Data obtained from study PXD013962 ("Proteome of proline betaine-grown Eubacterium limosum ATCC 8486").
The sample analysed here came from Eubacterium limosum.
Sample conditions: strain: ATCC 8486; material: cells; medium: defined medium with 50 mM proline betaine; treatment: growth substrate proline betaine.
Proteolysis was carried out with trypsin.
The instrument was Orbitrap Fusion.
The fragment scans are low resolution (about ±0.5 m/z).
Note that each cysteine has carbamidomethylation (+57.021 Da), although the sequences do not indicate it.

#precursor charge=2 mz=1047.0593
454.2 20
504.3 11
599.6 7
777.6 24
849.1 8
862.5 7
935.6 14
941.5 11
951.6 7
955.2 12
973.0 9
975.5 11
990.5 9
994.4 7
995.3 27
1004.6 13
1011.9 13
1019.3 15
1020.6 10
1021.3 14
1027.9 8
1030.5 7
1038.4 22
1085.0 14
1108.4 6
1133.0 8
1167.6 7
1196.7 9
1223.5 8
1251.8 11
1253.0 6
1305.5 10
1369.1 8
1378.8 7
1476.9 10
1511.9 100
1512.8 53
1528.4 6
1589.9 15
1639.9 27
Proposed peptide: NPLEKPYMSVFGLISGVNK
Conf.: 0.90
Molecular formula: C96H153N23O27S | Theoretical neutral mass: 2092.1027 Da | Precursor error: +0.6 ppm | Intensity explained: 50% | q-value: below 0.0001 | From protein: PTS galactitol transporter subunit IIB (B2M23_10940, A0AAC9QUY7) | Residues: 64-82 | Observed mass: 2092.104 Da
What each peak is: 454.2: b4; 504.3: y5; 941.5: y17²⁺; 990.5: y18²⁺; 1038.4: p-H2O²⁺; 1251.8: y12; 1253.0: y12 13C; 1476.9: b13; 1511.9: y14; 1512.8: y14 13C; 1589.9: b14; 1639.9: y15